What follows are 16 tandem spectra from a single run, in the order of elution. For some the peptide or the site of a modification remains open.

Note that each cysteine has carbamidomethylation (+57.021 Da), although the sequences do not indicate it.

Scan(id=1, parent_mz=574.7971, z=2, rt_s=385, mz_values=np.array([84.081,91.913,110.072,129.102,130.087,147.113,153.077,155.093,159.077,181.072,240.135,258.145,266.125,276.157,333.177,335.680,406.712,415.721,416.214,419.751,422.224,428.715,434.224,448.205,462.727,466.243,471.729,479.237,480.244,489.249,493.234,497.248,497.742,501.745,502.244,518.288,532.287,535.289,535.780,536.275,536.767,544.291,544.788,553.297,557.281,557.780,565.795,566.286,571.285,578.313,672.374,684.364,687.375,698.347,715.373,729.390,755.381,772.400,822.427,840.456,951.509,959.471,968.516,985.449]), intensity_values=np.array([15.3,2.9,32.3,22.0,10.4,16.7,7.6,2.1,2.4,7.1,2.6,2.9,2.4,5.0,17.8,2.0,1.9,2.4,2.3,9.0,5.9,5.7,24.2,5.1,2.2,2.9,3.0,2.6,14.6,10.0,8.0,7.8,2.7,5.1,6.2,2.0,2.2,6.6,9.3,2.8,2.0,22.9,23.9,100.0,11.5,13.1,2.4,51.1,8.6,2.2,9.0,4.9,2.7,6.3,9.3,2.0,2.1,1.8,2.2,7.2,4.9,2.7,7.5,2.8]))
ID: (carb)-HQRIHTGEK 0.70; else (carb)-HQRLHTGEK 0.15
Leucine and isoleucine cannot be told apart here.
Explained peaks (top candidate): {"84.081": "imm. K-17", "110.072": "imm. H", "129.102": "y1-18", "130.087": "y1-17", "147.113": "y1", "153.077": "a1", "159.077": "TG internal", "181.072": "b1", "258.145": "y2-18", "276.157": "y2", "333.177": "y3", "416.214": "y4-18", "428.715": "b7-17^2", "434.224": "y4", "448.205": "b3-17", "493.234": "b8-17^2", "501.745": "b8^2", "502.244": "b8^2 13C", "565.795": "prec-18^2", "566.286": "prec-17^2", "571.285": "y5", "578.313": "b4", "684.364": "y6", "687.375": "a5", "698.347": "b5-17", "715.373": "b5", "840.456": "y7", "951.509": "y8-17", "968.516": "y8", "985.449": "b8-17"}

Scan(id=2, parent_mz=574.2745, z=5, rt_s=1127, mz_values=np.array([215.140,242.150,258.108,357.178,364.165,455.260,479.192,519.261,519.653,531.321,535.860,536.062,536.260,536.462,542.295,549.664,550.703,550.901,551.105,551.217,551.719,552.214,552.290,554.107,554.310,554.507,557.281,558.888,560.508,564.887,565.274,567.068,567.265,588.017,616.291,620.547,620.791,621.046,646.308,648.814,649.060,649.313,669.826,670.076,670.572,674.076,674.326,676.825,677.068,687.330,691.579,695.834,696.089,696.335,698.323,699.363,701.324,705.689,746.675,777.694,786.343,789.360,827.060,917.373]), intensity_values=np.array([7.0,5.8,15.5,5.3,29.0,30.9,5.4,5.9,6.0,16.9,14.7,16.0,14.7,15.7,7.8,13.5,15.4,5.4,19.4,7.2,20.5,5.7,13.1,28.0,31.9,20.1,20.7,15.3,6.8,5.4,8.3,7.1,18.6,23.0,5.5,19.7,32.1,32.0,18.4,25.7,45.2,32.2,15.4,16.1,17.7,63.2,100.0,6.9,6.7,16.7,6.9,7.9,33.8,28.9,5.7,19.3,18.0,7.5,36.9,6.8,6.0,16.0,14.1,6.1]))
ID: SSTLLQHHRVHSGERPYKCDDCGK 0.90
Matched intensity: 10%; Organism: Homo sapiens
Explained peaks: {"258.108": "b3-18", "364.165": "y3", "479.192": "y4", "746.675": "y18^3", "789.360": "y19^3", "827.060": "y20^3"}

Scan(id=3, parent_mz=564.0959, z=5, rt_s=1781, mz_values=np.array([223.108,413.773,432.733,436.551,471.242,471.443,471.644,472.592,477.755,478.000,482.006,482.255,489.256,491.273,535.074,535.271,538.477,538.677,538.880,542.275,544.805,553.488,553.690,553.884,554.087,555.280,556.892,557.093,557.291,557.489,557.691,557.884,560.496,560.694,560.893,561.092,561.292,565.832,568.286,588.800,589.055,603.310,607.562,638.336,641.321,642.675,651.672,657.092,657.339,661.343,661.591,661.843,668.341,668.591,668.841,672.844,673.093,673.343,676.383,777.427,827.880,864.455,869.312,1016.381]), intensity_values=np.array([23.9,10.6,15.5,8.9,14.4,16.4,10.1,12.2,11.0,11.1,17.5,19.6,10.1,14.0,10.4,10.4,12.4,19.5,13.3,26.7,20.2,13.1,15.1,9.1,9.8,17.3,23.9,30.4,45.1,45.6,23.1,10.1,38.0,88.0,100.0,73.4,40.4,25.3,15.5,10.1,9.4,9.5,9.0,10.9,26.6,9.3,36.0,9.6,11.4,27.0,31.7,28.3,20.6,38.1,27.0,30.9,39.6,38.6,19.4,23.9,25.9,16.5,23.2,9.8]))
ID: SYDRNYRLVNHQRIHSTERPFK 0.60
Explained peaks: {"223.108": "a2", "432.733": "y7^2", "560.496": "prec-18^5", "560.694": "prec-17^5", "560.893": "prec-17^5 13C", "561.092": "prec-17^5 13C2", "561.292": "prec-17^5 13C3", "568.286": "b13^3", "641.321": "b10^2", "651.672": "b15^3", "676.383": "y5", "777.427": "y6", "864.455": "y7"}

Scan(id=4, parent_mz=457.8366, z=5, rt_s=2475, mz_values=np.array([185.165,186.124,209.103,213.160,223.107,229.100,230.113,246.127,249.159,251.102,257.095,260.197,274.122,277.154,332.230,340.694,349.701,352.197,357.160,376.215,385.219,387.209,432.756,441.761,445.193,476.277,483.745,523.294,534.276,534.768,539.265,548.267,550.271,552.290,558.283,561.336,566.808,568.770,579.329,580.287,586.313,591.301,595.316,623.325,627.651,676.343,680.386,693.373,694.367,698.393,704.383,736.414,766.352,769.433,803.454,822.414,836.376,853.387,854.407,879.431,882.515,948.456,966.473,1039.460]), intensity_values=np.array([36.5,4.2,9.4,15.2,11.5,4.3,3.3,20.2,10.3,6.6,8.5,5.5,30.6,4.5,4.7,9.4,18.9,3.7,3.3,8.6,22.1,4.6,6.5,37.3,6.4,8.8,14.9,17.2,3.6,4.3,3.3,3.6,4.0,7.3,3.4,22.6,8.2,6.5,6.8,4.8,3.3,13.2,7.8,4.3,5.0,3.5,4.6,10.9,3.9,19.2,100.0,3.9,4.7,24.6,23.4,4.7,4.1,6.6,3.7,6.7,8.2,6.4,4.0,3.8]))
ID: LCLTLHNNEGSYLAHTQGKK with an M+1 precursor 0.90
Matched intensity: 51%; Organism: Homo sapiens
Explained peaks: {"186.124": "GK internal", "209.103": "AH internal", "223.107": "SY-28 internal", "230.113": "TQ internal", "246.127": "a2", "249.159": "YL-28 internal", "251.102": "SY internal", "274.122": "b2", "277.154": "YL internal", "332.230": "y3", "340.694": "y6-18^2", "349.701": "y6^2", "352.197": "TLH internal", "376.215": "y7-18^2", "385.219": "y7^2", "387.209": "b3", "432.756": "y8-18^2", "441.761": "y8^2", "483.745": "b8^2", "523.294": "y9^2", "539.265": "b9-18^2", "548.267": "b9^2", "561.336": "y5", "566.808": "y10^2", "586.313": "y11-18^2", "595.316": "y11^2", "680.386": "y6-18", "698.393": "y6", "769.433": "y7", "882.515": "y8", "966.473": "b8"}

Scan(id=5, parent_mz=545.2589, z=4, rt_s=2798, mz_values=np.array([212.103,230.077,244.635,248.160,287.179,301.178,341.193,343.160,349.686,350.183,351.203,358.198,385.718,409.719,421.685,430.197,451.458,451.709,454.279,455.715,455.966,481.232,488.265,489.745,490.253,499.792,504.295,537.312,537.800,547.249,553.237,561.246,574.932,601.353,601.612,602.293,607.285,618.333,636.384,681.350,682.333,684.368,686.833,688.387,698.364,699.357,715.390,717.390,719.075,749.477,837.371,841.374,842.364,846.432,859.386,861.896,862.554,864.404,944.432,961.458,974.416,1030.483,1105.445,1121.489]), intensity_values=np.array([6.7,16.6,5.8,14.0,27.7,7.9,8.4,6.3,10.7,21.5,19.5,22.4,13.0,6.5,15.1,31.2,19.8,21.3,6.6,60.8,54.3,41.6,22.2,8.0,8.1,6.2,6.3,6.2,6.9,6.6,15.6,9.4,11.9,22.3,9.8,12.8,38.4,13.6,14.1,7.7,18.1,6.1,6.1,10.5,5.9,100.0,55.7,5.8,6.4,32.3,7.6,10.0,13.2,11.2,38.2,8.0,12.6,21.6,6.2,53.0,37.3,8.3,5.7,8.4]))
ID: SKAAPSRLFN(deam)MDCPNHGFK 0.75; else SKAAPSRLFNMDCPNHGFK with an M+1 precursor 0.15
Organism: Homo sapiens
Explained peaks (top candidate): {"244.635": "y4^2", "341.193": "b7-17^2", "350.183": "y6^2", "351.203": "y3", "421.685": "y7-17^2", "430.197": "y7^2", "454.279": "PSRL internal", "488.265": "y4", "504.295": "SRLF internal", "553.237": "y9^2", "682.333": "y6-17", "699.357": "y6", "837.371": "b15-17^2", "842.364": "y7-17", "859.386": "y7", "974.416": "y8", "1105.445": "y9"}

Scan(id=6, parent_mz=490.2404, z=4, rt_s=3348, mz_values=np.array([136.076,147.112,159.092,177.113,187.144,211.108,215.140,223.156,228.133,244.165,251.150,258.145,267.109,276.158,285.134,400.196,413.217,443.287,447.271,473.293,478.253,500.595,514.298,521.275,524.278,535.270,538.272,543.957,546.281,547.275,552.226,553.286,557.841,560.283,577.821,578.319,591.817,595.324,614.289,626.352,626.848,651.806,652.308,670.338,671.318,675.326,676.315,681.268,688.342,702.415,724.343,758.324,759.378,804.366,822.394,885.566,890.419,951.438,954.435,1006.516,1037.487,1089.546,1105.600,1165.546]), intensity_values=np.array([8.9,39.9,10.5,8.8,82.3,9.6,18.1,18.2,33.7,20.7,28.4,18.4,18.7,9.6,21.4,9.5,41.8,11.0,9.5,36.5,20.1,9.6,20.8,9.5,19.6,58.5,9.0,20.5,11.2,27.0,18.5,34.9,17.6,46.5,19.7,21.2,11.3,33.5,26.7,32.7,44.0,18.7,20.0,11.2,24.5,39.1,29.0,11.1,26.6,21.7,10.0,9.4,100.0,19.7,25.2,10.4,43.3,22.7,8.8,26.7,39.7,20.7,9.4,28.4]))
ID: VQEANIHQFMAQFHEK with an M+1 precursor 0.90
Matched intensity: 33%; Organism: Homo sapiens
Explained peaks: {"147.112": "y1", "211.108": "b2-17", "228.133": "b2", "258.145": "y2-18", "276.158": "y2", "413.217": "y3", "560.283": "y4", "651.806": "y10^2", "652.308": "y10^2 13C", "670.338": "y5-18", "671.318": "y5-17", "688.342": "y5", "759.378": "y6", "890.419": "y7", "1037.487": "y8", "1165.546": "y9"}

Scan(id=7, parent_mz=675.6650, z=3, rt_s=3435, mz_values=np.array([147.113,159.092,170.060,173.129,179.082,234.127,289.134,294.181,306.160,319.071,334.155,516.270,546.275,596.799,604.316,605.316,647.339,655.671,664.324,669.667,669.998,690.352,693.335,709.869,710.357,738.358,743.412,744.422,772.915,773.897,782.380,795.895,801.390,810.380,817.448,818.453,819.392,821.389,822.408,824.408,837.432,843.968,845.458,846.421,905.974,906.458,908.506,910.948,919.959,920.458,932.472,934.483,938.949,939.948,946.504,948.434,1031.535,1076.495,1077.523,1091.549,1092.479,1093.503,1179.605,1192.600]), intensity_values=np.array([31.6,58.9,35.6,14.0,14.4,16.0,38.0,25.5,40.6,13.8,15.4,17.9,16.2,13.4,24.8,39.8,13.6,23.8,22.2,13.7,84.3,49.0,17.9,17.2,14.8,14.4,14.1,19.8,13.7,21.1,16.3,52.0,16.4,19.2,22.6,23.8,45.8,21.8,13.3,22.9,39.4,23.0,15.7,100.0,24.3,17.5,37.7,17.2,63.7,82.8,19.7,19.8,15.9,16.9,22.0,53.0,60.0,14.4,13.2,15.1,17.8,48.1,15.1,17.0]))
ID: WFTPREFEIEGDRGASK 0.90
Matched intensity: 44%; Organism: Homo sapiens
Explained peaks: {"147.113": "y1", "159.092": "imm. W", "306.160": "a2", "334.155": "b2", "669.667": "prec-18^3", "669.998": "prec-17^3", "690.352": "y7", "738.358": "y13-18^2", "795.895": "y14^2", "801.390": "y8-18", "819.392": "y8", "846.421": "y15^2", "910.948": "y16-18^2", "919.959": "y16^2", "920.458": "y16^2 13C", "932.472": "y9", "939.948": "b16^2", "1076.495": "b8-17", "1093.503": "b8"}

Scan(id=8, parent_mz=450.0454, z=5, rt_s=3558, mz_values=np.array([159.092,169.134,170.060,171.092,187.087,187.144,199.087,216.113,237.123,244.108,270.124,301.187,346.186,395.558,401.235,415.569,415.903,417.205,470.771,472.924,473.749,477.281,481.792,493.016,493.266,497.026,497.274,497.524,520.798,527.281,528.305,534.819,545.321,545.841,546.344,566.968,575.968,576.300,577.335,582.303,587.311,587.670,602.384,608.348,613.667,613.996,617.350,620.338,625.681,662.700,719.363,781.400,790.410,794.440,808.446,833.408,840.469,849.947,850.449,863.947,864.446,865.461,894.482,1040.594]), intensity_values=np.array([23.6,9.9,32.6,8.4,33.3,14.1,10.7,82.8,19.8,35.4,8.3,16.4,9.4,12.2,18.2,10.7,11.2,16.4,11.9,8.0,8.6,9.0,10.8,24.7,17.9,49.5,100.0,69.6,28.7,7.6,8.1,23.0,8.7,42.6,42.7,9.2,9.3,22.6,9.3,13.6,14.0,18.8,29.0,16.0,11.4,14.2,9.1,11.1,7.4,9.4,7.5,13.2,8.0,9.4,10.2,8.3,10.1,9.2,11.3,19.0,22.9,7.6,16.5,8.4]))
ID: GWQNSIRHNLSLNRYFIK 0.90
Matched intensity: 19%
Explained peaks: {"159.092": "imm. W", "216.113": "a2", "244.108": "b2", "477.281": "y7^2", "520.798": "y8^2", "577.335": "y9^2", "587.670": "y14^3", "625.681": "y15^3", "840.469": "y6", "1040.594": "y8"}

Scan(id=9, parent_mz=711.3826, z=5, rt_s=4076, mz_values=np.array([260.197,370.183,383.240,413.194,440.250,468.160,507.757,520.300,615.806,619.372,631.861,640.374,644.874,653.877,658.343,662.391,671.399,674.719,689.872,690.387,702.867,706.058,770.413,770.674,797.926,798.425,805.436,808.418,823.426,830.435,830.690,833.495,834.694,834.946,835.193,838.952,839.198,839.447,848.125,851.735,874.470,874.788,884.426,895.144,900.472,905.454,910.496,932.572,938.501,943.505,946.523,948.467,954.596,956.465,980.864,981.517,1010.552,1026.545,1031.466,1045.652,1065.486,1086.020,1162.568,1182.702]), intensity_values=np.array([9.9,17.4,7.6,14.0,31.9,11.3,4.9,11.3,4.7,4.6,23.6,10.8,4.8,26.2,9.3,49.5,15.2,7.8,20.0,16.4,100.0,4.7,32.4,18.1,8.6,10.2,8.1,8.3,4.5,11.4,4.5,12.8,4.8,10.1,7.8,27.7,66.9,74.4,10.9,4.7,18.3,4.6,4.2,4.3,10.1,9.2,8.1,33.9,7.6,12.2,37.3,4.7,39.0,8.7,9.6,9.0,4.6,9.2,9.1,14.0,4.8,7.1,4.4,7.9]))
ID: SIFQHIQSAQSQRSPSELFAQHIVTIVHHVK 0.90
Matched intensity: 13%; Organism: Homo sapiens
Explained peaks: {"383.240": "y3", "520.300": "y4", "619.372": "y5", "833.495": "y7", "900.472": "y24^3", "932.572": "y8", "956.465": "b17^2", "980.864": "y26^3", "1026.545": "y27^3", "1045.652": "y9", "1182.702": "y10"}

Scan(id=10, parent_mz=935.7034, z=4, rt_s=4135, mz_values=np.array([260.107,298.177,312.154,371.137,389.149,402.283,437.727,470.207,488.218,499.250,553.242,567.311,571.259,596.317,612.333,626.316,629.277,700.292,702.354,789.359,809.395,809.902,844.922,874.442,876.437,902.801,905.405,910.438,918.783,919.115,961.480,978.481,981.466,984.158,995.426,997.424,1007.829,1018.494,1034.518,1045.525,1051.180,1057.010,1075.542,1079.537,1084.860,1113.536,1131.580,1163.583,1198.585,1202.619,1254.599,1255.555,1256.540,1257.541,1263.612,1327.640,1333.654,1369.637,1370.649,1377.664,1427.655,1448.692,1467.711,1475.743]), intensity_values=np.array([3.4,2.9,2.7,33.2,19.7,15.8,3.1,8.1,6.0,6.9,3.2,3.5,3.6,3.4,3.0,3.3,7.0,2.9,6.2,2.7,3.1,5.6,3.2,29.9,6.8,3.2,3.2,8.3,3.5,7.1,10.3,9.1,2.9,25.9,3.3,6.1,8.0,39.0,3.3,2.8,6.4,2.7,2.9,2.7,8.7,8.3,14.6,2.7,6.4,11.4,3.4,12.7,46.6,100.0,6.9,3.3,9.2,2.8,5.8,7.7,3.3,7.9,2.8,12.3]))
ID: EMQVTEAPVTQEAVNGHGALEVDMALGSPEMDVRK with an M+1 precursor 0.90
Matched intensity: 50%; Organism: Homo sapiens
Explained peaks: {"260.107": "MQ internal", "298.177": "PVT internal", "371.137": "b3-18", "389.149": "b3", "402.283": "y3", "437.727": "y7^2", "470.207": "b4-18", "488.218": "b4", "571.259": "b5-18", "626.316": "PVTQEA internal", "700.292": "b6-18", "789.359": "b7", "874.442": "y7", "918.783": "y26^3", "919.115": "y26^3 13C", "961.480": "y8", "984.158": "y28^3", "1007.829": "y29^3", "1018.494": "y9", "1113.536": "y21^2", "1131.580": "y10", "1198.585": "y23^2", "1202.619": "y11", "1254.599": "y24-17^2", "1333.654": "y12", "1377.664": "y26^2", "1448.692": "y13", "1475.743": "y28^2"}

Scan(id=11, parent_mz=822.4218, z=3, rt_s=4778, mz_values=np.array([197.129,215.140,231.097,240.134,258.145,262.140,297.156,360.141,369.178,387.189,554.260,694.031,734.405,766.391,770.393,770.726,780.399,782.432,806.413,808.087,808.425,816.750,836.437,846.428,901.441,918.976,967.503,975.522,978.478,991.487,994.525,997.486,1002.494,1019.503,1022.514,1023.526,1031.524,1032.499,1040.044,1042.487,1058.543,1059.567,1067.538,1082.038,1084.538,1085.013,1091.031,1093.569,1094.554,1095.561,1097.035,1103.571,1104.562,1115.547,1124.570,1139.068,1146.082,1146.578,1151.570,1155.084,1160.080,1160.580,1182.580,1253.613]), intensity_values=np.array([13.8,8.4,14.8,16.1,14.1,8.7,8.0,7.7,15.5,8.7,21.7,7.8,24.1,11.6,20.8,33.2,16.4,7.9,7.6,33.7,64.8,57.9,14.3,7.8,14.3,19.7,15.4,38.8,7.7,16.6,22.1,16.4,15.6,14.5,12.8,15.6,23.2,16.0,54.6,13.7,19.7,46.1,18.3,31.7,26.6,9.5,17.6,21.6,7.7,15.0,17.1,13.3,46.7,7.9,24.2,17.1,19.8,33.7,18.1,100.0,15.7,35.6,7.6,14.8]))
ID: (carb)-ITEELNLRSLETYERLEADK 0.99
Matched intensity: 55%; Organism: Homo sapiens
Explained peaks: {"231.097": "TE internal", "240.134": "b2-18", "258.145": "b2", "262.140": "y2", "360.141": "TEE internal", "369.178": "b3-18", "387.189": "b3", "770.393": "y19^3", "770.726": "y19^3 13C", "816.750": "prec-17^3", "918.976": "y15^2", "975.522": "y16^2", "994.525": "b8-18", "1023.526": "y8", "1031.524": "y17-17^2", "1040.044": "y17^2", "1058.543": "b17-17^2", "1093.569": "b18-18^2", "1095.561": "y18-18^2", "1104.562": "y18^2", "1124.570": "y9", "1146.082": "y19-18^2", "1146.578": "y19-17^2", "1151.570": "b19-17^2", "1155.084": "y19^2", "1160.080": "b19^2", "1160.580": "b19^2 13C", "1253.613": "y10"}

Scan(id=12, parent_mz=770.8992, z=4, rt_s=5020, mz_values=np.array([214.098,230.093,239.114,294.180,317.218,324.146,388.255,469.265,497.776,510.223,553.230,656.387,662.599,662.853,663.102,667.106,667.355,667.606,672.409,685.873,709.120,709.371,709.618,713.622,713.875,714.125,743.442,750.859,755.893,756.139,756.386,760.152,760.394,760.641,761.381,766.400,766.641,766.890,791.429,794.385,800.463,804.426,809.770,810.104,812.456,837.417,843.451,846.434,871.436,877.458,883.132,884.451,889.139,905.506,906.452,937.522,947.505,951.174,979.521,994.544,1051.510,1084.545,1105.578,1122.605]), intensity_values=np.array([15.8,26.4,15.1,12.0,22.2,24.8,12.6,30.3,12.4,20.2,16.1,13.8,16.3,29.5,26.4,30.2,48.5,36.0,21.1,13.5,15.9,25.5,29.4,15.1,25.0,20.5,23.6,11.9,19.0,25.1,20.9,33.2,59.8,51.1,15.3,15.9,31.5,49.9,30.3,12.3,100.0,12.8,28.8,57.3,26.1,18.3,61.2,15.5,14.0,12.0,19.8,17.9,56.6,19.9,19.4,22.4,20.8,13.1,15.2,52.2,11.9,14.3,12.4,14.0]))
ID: (carb)-WWHTGALYRIGDLQAFQGHGAGNLAGLK 0.99
Matched intensity: 55%; Organism: Homo sapiens
Explained peaks: {"230.093": "b1", "317.218": "y3", "388.255": "y4", "469.265": "y10^2", "497.776": "y11^2", "553.230": "b3", "667.106": "y26^4", "667.355": "y26^4 13C", "667.606": "y26^4 13C2", "672.409": "y7", "713.622": "y27^4", "713.875": "y27^4 13C", "714.125": "y27^4 13C2", "743.442": "y8", "766.400": "prec-18^4", "766.641": "prec-17^4", "766.890": "prec-17^4 13C", "791.429": "y16^2", "800.463": "y9", "809.770": "y24^3", "810.104": "y24^3 13C", "843.451": "y25^3", "877.458": "y18^2", "889.139": "y26^3", "906.452": "b15^2", "937.522": "y10", "994.544": "y11", "1105.578": "y12-17", "1122.605": "y12"}

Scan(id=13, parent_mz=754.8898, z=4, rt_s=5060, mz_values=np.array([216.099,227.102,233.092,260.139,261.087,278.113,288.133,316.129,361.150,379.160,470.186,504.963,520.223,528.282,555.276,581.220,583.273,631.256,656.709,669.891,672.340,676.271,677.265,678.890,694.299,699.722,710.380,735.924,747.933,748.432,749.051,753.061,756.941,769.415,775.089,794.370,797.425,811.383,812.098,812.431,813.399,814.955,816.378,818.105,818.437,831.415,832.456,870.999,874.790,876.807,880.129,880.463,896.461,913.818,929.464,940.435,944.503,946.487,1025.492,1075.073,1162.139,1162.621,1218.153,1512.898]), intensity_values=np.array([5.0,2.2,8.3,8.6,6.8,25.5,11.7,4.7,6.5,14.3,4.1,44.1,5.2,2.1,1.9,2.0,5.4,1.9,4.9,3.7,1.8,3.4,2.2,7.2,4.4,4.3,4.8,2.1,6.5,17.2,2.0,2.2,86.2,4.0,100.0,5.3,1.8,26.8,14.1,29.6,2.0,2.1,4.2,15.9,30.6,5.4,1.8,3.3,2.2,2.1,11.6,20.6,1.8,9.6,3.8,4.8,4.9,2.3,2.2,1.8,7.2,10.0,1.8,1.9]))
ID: YNTWEPEENILDPRLLIAFQNRER 0.90
Matched intensity: 73%; Organism: Homo sapiens
Explained peaks: {"216.099": "NT internal", "227.102": "EP internal", "260.139": "TW-28 internal", "261.087": "b2-17", "278.113": "b2", "288.133": "TW internal", "316.129": "WE internal", "361.150": "b3-18", "379.160": "b3", "470.186": "PEEN internal", "504.963": "y12^3", "583.273": "PEENI internal", "656.709": "y16^3", "676.271": "b5-18", "677.265": "b5-17", "699.722": "y17^3", "747.933": "y12-18^2", "748.432": "y12-17^2", "756.941": "y12^2", "775.089": "y19^3", "818.105": "y20^3", "818.437": "y20^3 13C", "831.415": "y6-18", "870.999": "y14^2", "880.129": "y21^3", "880.463": "y21^3 13C", "913.818": "y22^3", "1162.139": "y19^2", "1218.153": "y20-17^2", "1512.898": "y12"}

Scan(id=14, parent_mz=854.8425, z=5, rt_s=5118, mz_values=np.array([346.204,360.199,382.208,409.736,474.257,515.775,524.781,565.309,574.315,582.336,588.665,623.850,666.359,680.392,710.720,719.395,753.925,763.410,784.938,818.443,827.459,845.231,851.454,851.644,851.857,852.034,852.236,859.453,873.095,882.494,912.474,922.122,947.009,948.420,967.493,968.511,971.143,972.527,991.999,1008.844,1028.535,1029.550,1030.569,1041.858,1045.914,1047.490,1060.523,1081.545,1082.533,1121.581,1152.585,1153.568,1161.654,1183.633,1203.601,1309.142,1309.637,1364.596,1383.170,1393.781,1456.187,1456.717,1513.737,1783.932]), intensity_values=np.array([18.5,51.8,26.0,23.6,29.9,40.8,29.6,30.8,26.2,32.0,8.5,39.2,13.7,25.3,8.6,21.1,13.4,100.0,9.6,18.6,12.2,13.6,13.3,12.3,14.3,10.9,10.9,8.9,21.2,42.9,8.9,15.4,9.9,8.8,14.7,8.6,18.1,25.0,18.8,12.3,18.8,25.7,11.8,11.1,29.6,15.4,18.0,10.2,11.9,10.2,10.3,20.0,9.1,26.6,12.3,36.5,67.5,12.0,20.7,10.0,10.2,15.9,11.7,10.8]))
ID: GRTVPAHVETVVLFFPDVWHCLPTRSEWETLSRGYK 0.90
Matched intensity: 56%; Organism: Homo sapiens
Explained peaks: {"360.199": "b7^2", "409.736": "b8^2", "474.257": "b9^2", "515.775": "b10-18^2", "524.781": "b10^2", "565.309": "b6-17", "574.315": "b11^2", "582.336": "b6", "623.850": "b12^2", "680.392": "b13^2", "719.395": "b7", "753.925": "b14^2", "763.410": "b20^3", "827.459": "b15^2", "873.095": "y21^3", "922.122": "y22^3", "971.143": "y23^3", "991.999": "y16^2", "1008.844": "y24^3", "1041.858": "y25^3", "1060.523": "y17^2", "1121.581": "y9-18", "1153.568": "y18^2", "1309.142": "y21^2", "1309.637": "y21^2 13C", "1456.187": "y23^2"}

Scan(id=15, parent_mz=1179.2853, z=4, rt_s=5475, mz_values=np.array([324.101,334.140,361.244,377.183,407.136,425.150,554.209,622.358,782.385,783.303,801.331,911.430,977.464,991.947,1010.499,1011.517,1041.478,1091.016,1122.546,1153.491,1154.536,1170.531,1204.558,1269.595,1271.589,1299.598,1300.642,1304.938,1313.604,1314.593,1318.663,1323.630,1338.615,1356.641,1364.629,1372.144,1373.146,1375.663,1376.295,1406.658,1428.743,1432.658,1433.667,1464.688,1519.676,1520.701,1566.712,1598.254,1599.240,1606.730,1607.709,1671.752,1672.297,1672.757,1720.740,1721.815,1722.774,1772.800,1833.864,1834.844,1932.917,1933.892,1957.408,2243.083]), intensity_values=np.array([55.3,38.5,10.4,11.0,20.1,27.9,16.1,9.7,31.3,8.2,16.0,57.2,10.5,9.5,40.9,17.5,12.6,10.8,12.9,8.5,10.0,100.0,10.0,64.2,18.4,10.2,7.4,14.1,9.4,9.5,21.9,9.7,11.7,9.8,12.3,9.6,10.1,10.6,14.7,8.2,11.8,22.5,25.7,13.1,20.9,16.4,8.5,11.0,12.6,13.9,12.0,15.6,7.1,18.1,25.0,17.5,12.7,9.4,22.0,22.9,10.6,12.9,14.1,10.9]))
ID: YCTFQTPDLN(deam)MFTFHVDSEHPNVVLNSSYVCVECNFLTK 0.40; else YCTFQTPDLNMFTFHVDSEHPN(deam)VVLNSSYVCVECNFLTK 0.25; else YCTFQTPDLNMFTFHVDSEHPNVVLNSSYVCVECNFLTK with an M+1 precursor 0.15; else YCTFQTPDLNMFTFHVDSEHPNVVLN(deam)SSYVCVECNFLTK 0.15
Organism: Homo sapiens
Explained peaks (top candidate): {"324.101": "b2", "361.244": "y3", "377.183": "TFQ internal", "407.136": "b3-18", "425.150": "b3", "554.209": "b4-18", "622.358": "y5", "782.385": "y6", "783.303": "b6-18", "801.331": "b6", "911.430": "y7", "1010.499": "y8", "1153.491": "y9-17", "1170.531": "y9", "1269.595": "y10", "1432.658": "y11", "1433.667": "y11 13C", "1519.676": "y12", "1598.254": "y27^2", "1606.730": "y13", "1772.800": "b30^2", "1833.864": "y15", "1932.917": "y16", "1957.408": "y33^2", "2243.083": "y19"}

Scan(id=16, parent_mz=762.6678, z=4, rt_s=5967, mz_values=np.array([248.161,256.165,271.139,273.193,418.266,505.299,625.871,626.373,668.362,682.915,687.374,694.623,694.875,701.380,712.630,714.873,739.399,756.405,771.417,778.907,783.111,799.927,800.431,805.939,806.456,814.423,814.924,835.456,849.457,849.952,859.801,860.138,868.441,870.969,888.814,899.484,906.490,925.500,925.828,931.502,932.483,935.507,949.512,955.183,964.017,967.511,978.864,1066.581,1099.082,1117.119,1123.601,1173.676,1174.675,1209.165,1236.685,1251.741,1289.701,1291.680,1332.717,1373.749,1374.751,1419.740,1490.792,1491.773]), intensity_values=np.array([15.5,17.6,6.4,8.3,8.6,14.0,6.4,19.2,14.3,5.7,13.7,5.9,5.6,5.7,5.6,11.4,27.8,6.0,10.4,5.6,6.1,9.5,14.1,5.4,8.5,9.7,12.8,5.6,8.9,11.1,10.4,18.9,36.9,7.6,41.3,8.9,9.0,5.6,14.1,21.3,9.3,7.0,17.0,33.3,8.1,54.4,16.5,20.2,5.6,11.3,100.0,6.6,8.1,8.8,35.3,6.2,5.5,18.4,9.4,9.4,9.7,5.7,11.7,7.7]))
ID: LAAQSCALSLVRQLYHLGVVEAYSGLTK 0.99
Matched intensity: 65%; Organism: Homo sapiens
Explained peaks: {"248.161": "y2", "256.165": "b3", "271.139": "AAQ internal", "418.266": "y4", "505.299": "y5", "668.362": "y6", "687.374": "y13^2", "739.399": "y7", "806.456": "y22^3", "859.801": "y23^3", "860.138": "y23^3 13C", "868.441": "y8", "888.814": "y24^3", "906.490": "b16^2", "931.502": "y25^3", "949.512": "y9-18", "955.183": "y26^3", "967.511": "y9", "978.864": "y27^3", "1066.581": "y10", "1117.119": "y20^2", "1123.601": "y11", "1173.676": "y21^2", "1236.685": "y12", "1332.717": "y24^2", "1373.749": "y13", "1374.751": "y13 13C"}

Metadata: The sample comes from Homo sapiens. The peptides come from proteins digested with trypsin. Precursor fragmentation: HCD.